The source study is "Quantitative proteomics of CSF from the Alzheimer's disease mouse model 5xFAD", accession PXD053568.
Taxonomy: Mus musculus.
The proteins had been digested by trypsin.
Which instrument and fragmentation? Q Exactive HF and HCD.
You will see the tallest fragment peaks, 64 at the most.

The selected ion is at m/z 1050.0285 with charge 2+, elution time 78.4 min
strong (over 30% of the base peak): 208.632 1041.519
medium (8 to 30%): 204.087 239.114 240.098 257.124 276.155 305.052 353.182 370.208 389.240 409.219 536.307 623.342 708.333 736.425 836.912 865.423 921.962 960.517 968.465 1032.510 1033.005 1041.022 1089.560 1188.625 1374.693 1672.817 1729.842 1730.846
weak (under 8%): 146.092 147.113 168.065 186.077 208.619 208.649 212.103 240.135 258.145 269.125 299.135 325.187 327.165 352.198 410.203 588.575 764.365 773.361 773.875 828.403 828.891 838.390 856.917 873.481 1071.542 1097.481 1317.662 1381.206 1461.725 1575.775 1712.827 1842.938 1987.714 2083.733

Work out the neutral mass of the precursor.
A neutral mass of 2098.042 Da follows from (m/z − 1.00728) × 2.

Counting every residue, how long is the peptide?
Peptide length = 19 residues.

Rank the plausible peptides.
QQLGPNSGEVESHLSFLEK (prob. 99%)

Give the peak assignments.
147.11 (y1) | 276.16 (y2) | 389.24 (y3) | 536.31 (y4) | 623.34 (y5) | 736.43 (y6) | 873.48 (y7) | 960.52 (y8) | 1089.56 (y9) | 1188.63 (y10) | 1317.66 (y11) | 1374.69 (y12) | 1461.73 (y13) | 1575.78 (y14) | 1672.82 (y15) | 836.91 (y15++) | 1729.84 (y16) | 865.42 (y16++) | 1842.94 (y17) | 921.96 (y17++) | 257.12 (b2) | 370.21 (b3) | 258.15 (y2-H2O) | 1071.54 (y9-H2O) | 828.40 (y15-NH3++) | 1712.83 (y16-NH3) | 856.92 (y16-NH3++) | 239.11 (b2-H2O) | 240.10 (b2-NH3) | 352.20 (b3-H2O) | 353.18 (b3-NH3) | 409.22 (b4-H2O) | 410.20 (b4-NH3) | 708.33 (b7-NH3) | 764.37 (b8-H2O) | 773.36 (b15-H2O++) | 968.47 (b18-NH3++) | 1041.02 (parent-H2O++) | 1041.52 (parent-NH3++) | 212.10 (int. PN) | 269.13 (int. GPN) | 299.14 (int. PNS) | 1730.85 (y16 isotope)

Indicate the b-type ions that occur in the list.
b2 and b3.

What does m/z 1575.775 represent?
The peak at m/z 1575.775 is y14: the last 14 residues (NSGEVESHLSFLEK), charge 1+.